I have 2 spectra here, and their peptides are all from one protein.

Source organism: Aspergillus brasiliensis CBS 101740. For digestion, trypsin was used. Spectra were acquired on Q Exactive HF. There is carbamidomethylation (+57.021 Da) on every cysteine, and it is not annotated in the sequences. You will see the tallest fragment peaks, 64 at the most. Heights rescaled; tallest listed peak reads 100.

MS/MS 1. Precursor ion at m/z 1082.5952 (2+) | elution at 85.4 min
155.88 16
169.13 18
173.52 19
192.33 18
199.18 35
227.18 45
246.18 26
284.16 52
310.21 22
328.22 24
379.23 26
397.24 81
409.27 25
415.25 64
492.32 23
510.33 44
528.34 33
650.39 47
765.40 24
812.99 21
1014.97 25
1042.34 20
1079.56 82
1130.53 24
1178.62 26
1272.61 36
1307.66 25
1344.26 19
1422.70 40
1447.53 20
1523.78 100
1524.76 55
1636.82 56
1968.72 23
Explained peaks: 246.18 is y_2 +VK; 650.39 is y_6; 765.40 is y_7 +D; 1079.56 is y_10 +SNL; 1178.62 is y_11 +V; 1307.66 is y_12 +E; 1422.70 is y_13 +D; 1523.78 is y_14 +T; 1636.82 is y_15 +L; 227.18 is b_2 +IL; 328.22 is b_3 +T; 415.25 is b_4 +S; 528.34 is b_5 +I; 310.21 is b_3-H2O; 397.24 is b_4-H2O; 510.33 is b_5-H2O; 199.18 is a_2
First choice: ILTSILTDEVSNLDSFGIVK
Probability correct: 99%

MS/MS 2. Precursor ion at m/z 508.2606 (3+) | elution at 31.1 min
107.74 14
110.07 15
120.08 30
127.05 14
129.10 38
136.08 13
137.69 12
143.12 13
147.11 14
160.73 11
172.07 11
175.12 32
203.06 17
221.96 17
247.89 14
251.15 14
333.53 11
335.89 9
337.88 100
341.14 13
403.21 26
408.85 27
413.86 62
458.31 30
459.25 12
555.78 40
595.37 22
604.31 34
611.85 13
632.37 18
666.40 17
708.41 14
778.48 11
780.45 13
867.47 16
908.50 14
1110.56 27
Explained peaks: 175.12 is y_1 +R; 458.31 is y_4 +GLL; 595.37 is y_5 +H; 666.40 is y_6 +A; 867.47 is y_8 +SN; 1110.56 is y_11 +GGE; 555.78 is y_11^2+; 604.31 is y_12^2+ +P; 403.21 is y_12^3+; 203.06 is b_2 +SD; 341.14 is int(PGGE); 110.07 is Imm-H
First choice: SDLPGGESNAHGLLR
Probability correct: 99%

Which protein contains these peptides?
ER membrane protein complex subunit 1 (ASPBRDRAFT_150537, A0A1L9ULJ4).

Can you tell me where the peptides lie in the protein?
SDLPGGESNAHGLLR (85-99), ILTSILTDEVSNLDSFGIVK (489-508).

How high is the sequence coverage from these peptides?
35/947 residues (4%).